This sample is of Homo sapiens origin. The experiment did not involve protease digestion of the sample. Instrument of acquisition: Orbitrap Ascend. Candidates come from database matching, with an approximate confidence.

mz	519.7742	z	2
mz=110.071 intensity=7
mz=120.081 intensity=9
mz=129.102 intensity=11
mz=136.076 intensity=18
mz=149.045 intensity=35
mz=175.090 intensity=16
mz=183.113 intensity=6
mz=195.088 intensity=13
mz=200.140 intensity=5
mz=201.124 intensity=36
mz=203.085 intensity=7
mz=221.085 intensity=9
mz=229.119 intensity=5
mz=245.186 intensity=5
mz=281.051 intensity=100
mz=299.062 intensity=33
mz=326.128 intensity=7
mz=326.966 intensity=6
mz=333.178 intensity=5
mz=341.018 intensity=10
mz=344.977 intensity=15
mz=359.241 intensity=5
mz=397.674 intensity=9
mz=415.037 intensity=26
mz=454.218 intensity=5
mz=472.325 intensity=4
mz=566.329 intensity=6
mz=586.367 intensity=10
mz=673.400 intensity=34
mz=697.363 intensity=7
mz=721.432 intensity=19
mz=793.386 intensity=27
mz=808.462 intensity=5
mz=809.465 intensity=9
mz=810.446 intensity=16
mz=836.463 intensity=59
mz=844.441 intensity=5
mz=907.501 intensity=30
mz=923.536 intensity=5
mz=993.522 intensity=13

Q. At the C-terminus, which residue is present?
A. Alanine (A)

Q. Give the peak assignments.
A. 359.241 y3 +LRA, 472.325 y4 +L, 586.367 y5 +N, 673.400 y6 +S, 836.463 y7 +Y, 907.501 y8 +A, 203.085 b2 +MA, 793.386 b7, 175.090 a2, 136.076 immonium Y

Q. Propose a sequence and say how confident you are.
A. {"MAYSNLLRA": "99%"}

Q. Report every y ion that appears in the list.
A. y3, y4, y5, y6, y7 and y8.

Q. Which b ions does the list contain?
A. b2 and b7.

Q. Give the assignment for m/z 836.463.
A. Peak m/z 836.463 -> y7: the last 7 residues (YSNLLRA), charge 1+.